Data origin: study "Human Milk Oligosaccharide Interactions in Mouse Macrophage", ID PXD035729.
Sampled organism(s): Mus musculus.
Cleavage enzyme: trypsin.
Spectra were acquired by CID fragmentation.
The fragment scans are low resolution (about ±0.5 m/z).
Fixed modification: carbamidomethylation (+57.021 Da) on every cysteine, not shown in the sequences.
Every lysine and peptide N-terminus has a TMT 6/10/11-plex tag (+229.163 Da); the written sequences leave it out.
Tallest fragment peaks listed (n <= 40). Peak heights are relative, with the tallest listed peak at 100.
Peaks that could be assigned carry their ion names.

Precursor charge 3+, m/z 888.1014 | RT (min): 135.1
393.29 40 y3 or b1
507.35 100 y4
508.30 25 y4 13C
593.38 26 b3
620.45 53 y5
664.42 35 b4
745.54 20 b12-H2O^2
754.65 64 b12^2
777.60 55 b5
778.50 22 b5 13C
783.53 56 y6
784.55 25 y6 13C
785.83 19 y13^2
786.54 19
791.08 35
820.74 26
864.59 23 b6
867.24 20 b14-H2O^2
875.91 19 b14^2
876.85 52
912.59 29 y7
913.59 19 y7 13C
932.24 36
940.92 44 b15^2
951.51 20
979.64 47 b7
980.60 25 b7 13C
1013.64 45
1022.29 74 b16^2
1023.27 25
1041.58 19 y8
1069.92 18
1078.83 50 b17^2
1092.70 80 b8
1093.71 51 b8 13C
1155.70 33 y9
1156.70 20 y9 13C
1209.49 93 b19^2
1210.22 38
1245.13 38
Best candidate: YSIALSDIGDNENEEYLNFAR - 99%
Calculated monoisotopic mass: 2661.2761 Da
Explained intensity: 77%
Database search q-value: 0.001
From protein: NADPH oxidase 2 (Cybb, Q61093)
Protein positions: 137-157
Organism: Mus musculus
Stretches of unproven order: Y1-I3, G9-E12, N18-F19, A20-R21